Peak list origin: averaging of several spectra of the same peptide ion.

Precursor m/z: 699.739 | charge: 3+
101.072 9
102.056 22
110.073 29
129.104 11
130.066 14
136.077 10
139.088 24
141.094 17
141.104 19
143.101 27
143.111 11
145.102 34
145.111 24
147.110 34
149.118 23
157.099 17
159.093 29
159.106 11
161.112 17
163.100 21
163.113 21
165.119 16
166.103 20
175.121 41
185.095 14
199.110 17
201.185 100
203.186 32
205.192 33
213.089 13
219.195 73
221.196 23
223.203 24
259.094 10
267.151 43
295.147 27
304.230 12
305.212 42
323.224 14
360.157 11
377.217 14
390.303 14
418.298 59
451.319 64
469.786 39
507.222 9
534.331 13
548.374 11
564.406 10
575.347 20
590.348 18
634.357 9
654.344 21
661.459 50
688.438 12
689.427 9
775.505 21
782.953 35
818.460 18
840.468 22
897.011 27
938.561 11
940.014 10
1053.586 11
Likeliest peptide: (itraq8)-LN(deam)GVELLDK(itraq8)ETTR (confidence 0.99)
Mods: an iTRAQ 8-plex tag on the N-terminus, deamidation on N2 and an iTRAQ 8-plex tag on K9; Calculated mass: 2096.1939 Da; Bond coverage: 9 of 12; Species: Escherichia coli; Order not shown by the fragments: K9-E10
Annotation:
102.056 → imm. E
175.121 → y1
305.212 → intact tag
377.217 → y3
390.303 → a1
418.298 → b1
469.786 → y5^2+
590.348 → b3
689.427 → b4
782.953 → y11^2+
818.460 → b5
840.468 → y12^2+
938.561 → y5
1053.586 → y6

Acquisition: Sampled organism(s): Escherichia coli. Fragmentation technique: HCD.